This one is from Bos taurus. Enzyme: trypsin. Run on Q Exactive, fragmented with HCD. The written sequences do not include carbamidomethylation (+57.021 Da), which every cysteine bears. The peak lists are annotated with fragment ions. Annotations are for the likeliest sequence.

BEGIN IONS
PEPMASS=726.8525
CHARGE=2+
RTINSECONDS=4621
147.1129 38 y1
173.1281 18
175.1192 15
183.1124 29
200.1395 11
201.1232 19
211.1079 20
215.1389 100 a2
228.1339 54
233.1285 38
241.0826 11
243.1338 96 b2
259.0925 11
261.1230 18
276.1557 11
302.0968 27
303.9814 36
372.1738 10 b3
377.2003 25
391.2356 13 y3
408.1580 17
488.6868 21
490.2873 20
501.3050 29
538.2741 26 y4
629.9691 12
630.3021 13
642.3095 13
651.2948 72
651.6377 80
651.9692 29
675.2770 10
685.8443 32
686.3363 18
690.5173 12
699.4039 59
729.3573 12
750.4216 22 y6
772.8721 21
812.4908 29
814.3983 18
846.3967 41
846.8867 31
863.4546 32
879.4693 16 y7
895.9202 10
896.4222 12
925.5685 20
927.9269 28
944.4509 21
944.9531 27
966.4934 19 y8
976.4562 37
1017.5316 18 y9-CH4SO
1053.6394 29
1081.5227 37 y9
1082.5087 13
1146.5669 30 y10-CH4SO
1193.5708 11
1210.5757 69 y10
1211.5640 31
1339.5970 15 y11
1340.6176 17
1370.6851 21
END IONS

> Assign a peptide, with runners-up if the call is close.
1) IEEDSEVLM(ox)MIK	probable
Likely also present: GEDVGALLPTPGLSK [z=2] - b3 302.0968, y5 501.3050, b7 642.3095, y7 699.4039, y9 925.5685